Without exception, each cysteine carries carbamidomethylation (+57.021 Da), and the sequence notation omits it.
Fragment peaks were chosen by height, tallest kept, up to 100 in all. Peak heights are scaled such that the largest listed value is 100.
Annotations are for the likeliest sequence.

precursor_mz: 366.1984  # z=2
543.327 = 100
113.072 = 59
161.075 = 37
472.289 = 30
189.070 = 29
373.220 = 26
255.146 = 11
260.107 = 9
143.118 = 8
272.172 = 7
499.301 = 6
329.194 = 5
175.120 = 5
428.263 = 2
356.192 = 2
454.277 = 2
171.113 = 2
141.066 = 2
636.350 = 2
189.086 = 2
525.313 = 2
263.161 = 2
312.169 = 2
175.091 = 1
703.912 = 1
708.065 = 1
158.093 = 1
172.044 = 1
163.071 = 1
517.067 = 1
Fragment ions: 175.120 (y1) | 272.172 (y2) | 373.220 (y3) | 472.289 (y4) | 543.327 (y5) | 189.070 (b2) | 260.107 (b3) | 158.093 (y1-NH3) | 255.146 (y2-NH3) | 356.192 (y3-NH3) | 454.277 (y4-H2O) | 525.313 (y5-H2O) | 263.161 (y5-H2O++) | 161.075 (a2) | 143.118 (int AV-CO) | 171.113 (int AV)
Interpretation: GMAVTPR 99%
Modified residues: none; Mass error: +3.6 ppm; Backbone bonds with an ion: 5 of 6; Protein match: Ethanolamine kinase 2 (ETNK2, Q9NVF9); Location: 318-324; Species: Homo sapiens; Observed mass: 730.382 Da

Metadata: The sample analysed here came from Homo sapiens. The protease here was trypsin. The peptide ions were fragmented by HCD.